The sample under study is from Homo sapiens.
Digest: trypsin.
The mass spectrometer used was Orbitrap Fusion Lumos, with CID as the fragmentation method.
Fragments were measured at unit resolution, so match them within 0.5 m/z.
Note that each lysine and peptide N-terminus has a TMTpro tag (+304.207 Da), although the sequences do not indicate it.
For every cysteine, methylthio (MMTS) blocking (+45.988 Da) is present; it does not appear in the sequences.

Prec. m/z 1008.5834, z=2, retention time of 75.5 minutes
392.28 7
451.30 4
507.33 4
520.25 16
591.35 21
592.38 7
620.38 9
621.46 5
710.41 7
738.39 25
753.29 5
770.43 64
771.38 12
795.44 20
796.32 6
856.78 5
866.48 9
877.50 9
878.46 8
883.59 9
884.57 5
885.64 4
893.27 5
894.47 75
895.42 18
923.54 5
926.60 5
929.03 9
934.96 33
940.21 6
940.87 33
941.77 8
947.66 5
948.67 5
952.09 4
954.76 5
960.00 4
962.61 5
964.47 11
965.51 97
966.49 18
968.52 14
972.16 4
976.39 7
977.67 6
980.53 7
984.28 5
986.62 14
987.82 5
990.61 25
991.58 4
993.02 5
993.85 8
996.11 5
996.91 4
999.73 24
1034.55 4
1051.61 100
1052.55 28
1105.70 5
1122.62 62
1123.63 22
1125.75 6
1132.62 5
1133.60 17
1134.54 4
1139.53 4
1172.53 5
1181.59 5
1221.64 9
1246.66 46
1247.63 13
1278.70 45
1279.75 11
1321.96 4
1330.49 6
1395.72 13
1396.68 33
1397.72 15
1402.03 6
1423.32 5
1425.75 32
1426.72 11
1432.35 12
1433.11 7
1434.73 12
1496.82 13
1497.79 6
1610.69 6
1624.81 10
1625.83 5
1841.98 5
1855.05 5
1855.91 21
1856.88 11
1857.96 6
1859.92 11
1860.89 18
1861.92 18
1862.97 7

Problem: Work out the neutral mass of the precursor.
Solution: Multiplying (m/z − 1.00728) by 2 gives a neutral mass of 2015.152 Da.

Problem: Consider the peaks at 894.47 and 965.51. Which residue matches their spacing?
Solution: Spacing 71.04 -> alanine (A), residue mass 71.04.

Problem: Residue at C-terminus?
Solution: R (arginine).

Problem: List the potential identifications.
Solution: SGAAFGVAPALPGQVTIR (0.99)

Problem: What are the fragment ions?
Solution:
y7: 770.43
y8: 883.59
y10: 1051.61
y11: 1122.62
y12: 1221.64
y13: 1278.70
y14: 1425.75
y15: 1496.82
y17: 1624.81
b1: 392.28
b3: 520.25
b4: 591.35
b5: 738.39
b6: 795.44
b7: 894.47
b8: 965.51
b10: 1133.60
b11: 1246.66
b17: 1841.98
a5: 710.41
a7 or y8-NH3: 866.48
precursor-H2O++: 999.73
b4 M+1: 592.38
y7 M+1: 771.38
b6 M+1: 796.32
y8 M+1: 884.57
b7 M+1: 895.42
b8 M+1: 966.49
y10 M+1: 1052.55
y11 M+1: 1123.63
b10 M+1: 1134.54
b11 M+1: 1247.63
y13 M+1: 1279.75
y14 M+1: 1426.72
y15 M+1: 1497.79
y17 M+1: 1625.83

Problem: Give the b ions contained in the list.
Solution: b1, b3, b4, b5, b6, b7, b8, b10, b11 and b17.

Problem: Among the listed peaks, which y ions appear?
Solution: y7, y8, y10, y11, y12, y13, y14, y15 and y17.